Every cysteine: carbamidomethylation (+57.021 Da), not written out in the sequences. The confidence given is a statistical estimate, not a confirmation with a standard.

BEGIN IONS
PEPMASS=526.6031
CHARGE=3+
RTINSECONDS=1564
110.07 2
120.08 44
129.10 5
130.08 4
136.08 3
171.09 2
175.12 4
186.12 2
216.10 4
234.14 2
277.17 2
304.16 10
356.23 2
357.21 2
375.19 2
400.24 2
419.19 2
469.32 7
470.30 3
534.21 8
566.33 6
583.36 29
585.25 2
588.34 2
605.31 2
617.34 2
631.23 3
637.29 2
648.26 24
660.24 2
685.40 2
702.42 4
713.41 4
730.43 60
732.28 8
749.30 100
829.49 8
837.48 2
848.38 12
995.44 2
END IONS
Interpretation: KGVAINFVTNDDER, 99%
Mods: none
Formula: C67H108N20O24
Calculated mass: 1576.7845 Da
Explained intensity: 87%
Protein: RNA helicase (E5676_scaffold347G001030, A0A5D3BWN0)
Organism: Cucumis melo
Observed mass: 1576.787 Da
Residues whose order the peaks leave open: K1-G2, V3-A4
Explained peaks: y1 at 175.12; y2 at 304.16; y3 at 419.19; y4 at 534.21; y5 at 648.26; y6 at 749.30; y7 at 848.38; y8 at 995.44; b2 at 186.12; b4 at 356.23; b5 at 469.32; b6 at 583.36; b7 at 730.43; b8 at 829.49; y5-NH3 at 631.23; y6-NH3 at 732.28; b6-NH3 at 566.33; b7-NH3 at 713.41; Imm-F at 120.08

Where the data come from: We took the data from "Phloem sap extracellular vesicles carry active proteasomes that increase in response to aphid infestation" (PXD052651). Sampled organism(s): Cucumis melo var. momordica. The peptides result from digestion with trypsin. Recorded on TripleTOF 5600.